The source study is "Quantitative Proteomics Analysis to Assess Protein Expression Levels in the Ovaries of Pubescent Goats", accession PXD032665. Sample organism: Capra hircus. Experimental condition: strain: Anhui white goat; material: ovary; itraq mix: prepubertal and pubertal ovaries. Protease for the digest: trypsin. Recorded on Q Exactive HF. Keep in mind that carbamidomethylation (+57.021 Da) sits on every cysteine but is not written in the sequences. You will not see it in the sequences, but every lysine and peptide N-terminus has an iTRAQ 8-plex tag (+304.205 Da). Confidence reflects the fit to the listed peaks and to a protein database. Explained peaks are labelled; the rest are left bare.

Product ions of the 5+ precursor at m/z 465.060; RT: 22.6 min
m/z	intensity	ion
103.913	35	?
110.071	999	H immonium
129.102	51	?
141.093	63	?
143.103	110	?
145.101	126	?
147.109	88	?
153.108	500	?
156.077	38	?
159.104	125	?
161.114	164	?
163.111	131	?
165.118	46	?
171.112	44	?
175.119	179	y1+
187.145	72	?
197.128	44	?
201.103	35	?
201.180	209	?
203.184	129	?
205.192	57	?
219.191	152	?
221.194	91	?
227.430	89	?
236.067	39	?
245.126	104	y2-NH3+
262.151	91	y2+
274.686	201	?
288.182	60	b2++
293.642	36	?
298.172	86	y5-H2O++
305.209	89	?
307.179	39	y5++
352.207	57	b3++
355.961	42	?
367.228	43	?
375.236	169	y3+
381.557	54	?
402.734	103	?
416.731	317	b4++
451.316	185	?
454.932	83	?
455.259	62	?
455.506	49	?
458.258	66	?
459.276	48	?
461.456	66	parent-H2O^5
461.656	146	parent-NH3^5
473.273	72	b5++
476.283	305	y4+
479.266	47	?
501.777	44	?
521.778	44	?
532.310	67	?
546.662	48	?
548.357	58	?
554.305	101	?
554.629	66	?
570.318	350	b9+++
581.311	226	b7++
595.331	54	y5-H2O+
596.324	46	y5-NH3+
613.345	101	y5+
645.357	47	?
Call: NRQEITDKDHTLSR, 99%
Modifications: only the fixed ones
Formula: C83[13C]14H165N31[15N]2O32
Calculated mass: 2320.2709 Da
Bonds covered: 10 of 13
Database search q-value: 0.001
Residues the ladder does not order: N1-R2, T6-D7, K8-D9